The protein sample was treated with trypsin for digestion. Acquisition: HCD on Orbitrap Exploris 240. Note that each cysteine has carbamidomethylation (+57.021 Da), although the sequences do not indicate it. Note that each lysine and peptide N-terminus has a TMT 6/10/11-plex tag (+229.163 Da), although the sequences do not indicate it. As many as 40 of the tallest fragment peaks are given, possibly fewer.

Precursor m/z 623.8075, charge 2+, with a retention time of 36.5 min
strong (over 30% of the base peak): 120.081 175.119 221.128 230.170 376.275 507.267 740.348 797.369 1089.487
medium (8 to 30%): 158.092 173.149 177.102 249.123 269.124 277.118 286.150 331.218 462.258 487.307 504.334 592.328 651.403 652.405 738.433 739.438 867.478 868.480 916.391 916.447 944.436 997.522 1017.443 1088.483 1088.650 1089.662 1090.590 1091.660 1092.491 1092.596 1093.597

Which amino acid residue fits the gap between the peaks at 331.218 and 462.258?
The gap equals 131.040 and corresponds to methionine (M), which has a residue mass of 131.040.

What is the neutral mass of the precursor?
With 1.00728 as the proton mass, (m/z − 1.00728) × 2 = 1245.600 Da.

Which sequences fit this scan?
TMYDGFQR (0.99)

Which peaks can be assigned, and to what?
120.081 = imm. F; 158.092 = y1-NH3; 175.119 = y1; 230.170 = cleaved tag; 286.150 = y2-NH3; 331.218 = b1; 462.258 = b2; 507.267 = y4; 740.348 = b4; 797.369 = b5; 916.391 = y7; 916.447 = a6; 944.436 = b6

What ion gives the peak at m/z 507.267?
m/z 507.267 = y4; the last 4 residues (GFQR), charge 1+.

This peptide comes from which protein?
Long-chain-fatty-acid--CoA ligase 1 (Acsl1, P41216), residues 92 to 99.

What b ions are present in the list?
b1, b2, b4, b5 and b6.